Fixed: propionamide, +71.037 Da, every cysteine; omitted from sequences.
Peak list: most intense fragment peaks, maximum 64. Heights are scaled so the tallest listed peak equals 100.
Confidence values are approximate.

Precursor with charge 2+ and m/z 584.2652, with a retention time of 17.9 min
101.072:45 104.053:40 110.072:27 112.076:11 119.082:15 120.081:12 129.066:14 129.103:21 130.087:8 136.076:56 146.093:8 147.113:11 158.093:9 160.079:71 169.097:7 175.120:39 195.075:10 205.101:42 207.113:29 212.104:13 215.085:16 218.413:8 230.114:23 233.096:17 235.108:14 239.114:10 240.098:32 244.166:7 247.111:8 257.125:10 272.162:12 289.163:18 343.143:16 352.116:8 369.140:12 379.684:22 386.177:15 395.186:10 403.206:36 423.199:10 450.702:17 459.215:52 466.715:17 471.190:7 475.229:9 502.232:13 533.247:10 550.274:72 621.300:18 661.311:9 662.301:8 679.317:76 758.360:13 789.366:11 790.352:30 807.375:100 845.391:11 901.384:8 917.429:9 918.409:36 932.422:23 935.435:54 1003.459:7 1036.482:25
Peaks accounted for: y1 +R at 175.120, y2 +N at 289.163, y3 +N at 403.206, y4 +F at 550.274, y5 +E at 679.317, y6 +Q at 807.375, y7 +Q at 935.435, y8 +T at 1036.482, b2 +MT at 233.096, y1-NH3 at 158.093, y3-NH3 at 386.177, y4-NH3 at 533.247, y5-H2O at 661.311, y6-H2O at 789.366, y6-NH3 at 790.352, y6-H2O²⁺ at 395.186, y7-H2O at 917.429, y7-NH3 at 918.409, y7-H2O²⁺ at 459.215, b2-H2O at 215.085, b3-H2O at 343.143, a2 at 205.101, internal TQ-H2O at 212.104, internal TQ at 230.114, internal QQ at 257.125, immonium Q at 101.072, immonium M at 104.053, immonium F at 120.081
Rank 1: MTQQEFNNR [99%]
Molecular formula: C47H74N16O17S
Precursor mass error: +1.7 ppm
Matched intensity: 59%
Measured neutral mass: 1166.516 Da
Order not shown by the fragments: none

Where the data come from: The protease here was trypsin. The instrument was Q Exactive.